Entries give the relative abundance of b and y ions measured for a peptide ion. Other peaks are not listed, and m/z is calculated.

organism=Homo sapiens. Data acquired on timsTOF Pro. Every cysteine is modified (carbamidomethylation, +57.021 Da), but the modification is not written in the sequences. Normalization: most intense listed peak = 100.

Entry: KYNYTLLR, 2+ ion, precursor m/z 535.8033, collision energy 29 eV
pk 292.17 73 (b2)
pk 406.21 100 (b3)
pk 502.33 48 (y4)
pk 665.40 40 (y5)
pk 779.44 87 (y6)
pk 942.50 47 (y7)

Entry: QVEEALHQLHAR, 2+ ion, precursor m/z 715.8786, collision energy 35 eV
pk 246.16 54 (y2)
pk 357.18 24 (b3)
pk 383.21 10 (y3)
pk 486.22 72 (b4)
pk 496.30 100 (y4)
pk 557.26 51 (b5)
pk 624.36 93 (y5)
pk 670.34 26 (b6)
pk 761.42 63 (y6)
pk 807.40 74 (b7)
pk 874.50 86 (y7)
pk 945.54 22 (y8)
pk 1048.54 44 (b9)
pk 1074.58 10 (y9)
pk 1185.60 100 (b10)
pk 1203.62 64 (y10)

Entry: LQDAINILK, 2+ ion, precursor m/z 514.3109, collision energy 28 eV
pk 242.15 35 (b2)
pk 260.20 38 (y2)
pk 357.18 38 (b3)
pk 373.28 16 (y3)
pk 428.21 100 (b4)
pk 487.32 8 (y4)
pk 541.30 46 (b5)
pk 600.41 43 (y5)
pk 671.45 48 (y6)
pk 768.43 17 (b7)
pk 786.47 90 (y7)
pk 881.51 38 (b8)
pk 914.53 9 (y8)

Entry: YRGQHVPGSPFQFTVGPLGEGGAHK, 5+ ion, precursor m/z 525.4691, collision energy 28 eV
pk 371.19 55 (b6(2+))
pk 412.23 22 (y4)
pk 419.72 73 (b7(2+))
pk 433.23 53 (y9(2+))
pk 461.74 87 (y10(2+))
pk 469.25 57 (y5)
pk 491.75 100 (b9(2+))
pk 511.27 66 (y11(2+))
pk 540.27 45 (b10(2+))
pk 561.80 42 (y12(2+))
pk 598.29 45 (y6)
pk 613.81 23 (b11(2+))
pk 642.31 31 (b5)
pk 655.32 50 (y7)
pk 741.38 75 (b6)
pk 768.40 34 (y8)
pk 838.43 45 (b7)
pk 865.45 39 (y9)
pk 922.47 33 (y10)
pk 982.49 37 (b9)
pk 1122.59 8 (y12)
pk 1226.61 39 (b11)

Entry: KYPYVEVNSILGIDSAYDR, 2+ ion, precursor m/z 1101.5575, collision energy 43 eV
pk 611.28 100 (y5)
pk 726.31 55 (y6)
pk 780.39 17 (b6)
pk 896.41 17 (y8)
pk 1122.58 17 (y10)
pk 1476.81 38 (b13)

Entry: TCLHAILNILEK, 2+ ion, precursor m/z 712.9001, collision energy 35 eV
pk 262.09 88 (b2)
pk 276.16 45 (y2)
pk 375.17 46 (b3)
pk 389.24 49 (y3)
pk 502.32 25 (y4)
pk 512.23 25 (b4)
pk 583.27 58 (b5)
pk 616.37 100 (y5)
pk 696.35 10 (b6)
pk 729.45 63 (y6)
pk 809.43 37 (b7)
pk 842.53 49 (y7)
pk 913.57 93 (y8)
pk 923.48 61 (b8)
pk 1036.56 36 (b9)
pk 1050.63 25 (y9)
pk 1149.64 13 (b10)
pk 1163.71 43 (y10)
pk 1278.69 12 (b11)